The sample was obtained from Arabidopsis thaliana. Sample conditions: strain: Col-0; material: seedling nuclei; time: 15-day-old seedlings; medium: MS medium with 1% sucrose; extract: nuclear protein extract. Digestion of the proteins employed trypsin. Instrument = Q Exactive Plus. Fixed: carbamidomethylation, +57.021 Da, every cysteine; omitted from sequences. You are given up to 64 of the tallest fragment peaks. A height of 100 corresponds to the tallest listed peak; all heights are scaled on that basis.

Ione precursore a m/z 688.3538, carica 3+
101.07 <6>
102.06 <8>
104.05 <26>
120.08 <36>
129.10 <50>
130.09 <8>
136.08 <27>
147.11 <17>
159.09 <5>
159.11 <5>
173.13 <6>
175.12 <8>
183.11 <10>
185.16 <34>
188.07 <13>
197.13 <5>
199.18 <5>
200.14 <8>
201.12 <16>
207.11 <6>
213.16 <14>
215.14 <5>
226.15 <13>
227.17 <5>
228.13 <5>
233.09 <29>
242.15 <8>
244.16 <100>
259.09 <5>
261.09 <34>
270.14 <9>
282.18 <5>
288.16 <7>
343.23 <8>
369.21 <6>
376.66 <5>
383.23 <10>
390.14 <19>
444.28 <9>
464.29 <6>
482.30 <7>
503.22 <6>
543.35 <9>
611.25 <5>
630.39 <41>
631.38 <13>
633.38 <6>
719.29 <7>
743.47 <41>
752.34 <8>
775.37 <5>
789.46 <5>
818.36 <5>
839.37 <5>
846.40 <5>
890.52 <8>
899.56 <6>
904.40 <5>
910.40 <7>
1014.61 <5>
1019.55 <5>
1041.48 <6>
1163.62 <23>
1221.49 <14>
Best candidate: MEEIKASMEN(deam)GVLSVTVPK
Match confidence: 80%
Measured neutral mass: 2062.040 Da
Peak labels:
101.07 <6> [?]
102.06 <8> [imm(E)]
104.05 <26> [imm(M)]
120.08 <36> [?]
129.10 <50> [y_1-18]
130.09 <8> [y_1-17]
136.08 <27> [?]
147.11 <17> [y_1]
159.09 <5> [?]
159.11 <5> [?]
173.13 <6> [int. LS-28]
175.12 <8> [?]
183.11 <10> [int. LS-18]
185.16 <34> [int. VL-28]
188.07 <13> [?]
197.13 <5> [int. VP]
199.18 <5> [?]
200.14 <8> [int. KA]
201.12 <16> [int. LS]
207.11 <6> [?]
213.16 <14> [int. VL]
215.14 <5> [?]
226.15 <13> [y_2-18]
227.17 <5> [?]
228.13 <5> [?]
233.09 <29> [a_2]
242.15 <8> [?]
244.16 <100> [y_2]
259.09 <5> [int. EE]
261.09 <34> [b_2]
270.14 <9> [int. SVT-18]
282.18 <5> [?]
288.16 <7> [int. SVT]
343.23 <8> [y_3]
369.21 <6> [?]
376.66 <5> [?]
383.23 <10> [?]
390.14 <19> [b_3]
444.28 <9> [y_4]
464.29 <6> [?]
482.30 <7> [?]
503.22 <6> [b_4]
543.35 <9> [y_5]
611.25 <5> [b_11^2]
630.39 <41> [y_6]
631.38 <13> [?]
633.38 <6> [?]
719.29 <7> [?]
743.47 <41> [y_7]
752.34 <8> [b_14-17^2]
775.37 <5> [?]
789.46 <5> [?]
818.36 <5> [?]
839.37 <5> [?]
846.40 <5> [?]
890.52 <8> [?]
899.56 <6> [y_9]
904.40 <5> [?]
910.40 <7> [?]
1014.61 <5> [?]
1019.55 <5> [?]
1041.48 <6> [?]
1163.62 <23> [?]
1221.49 <14> [b_11]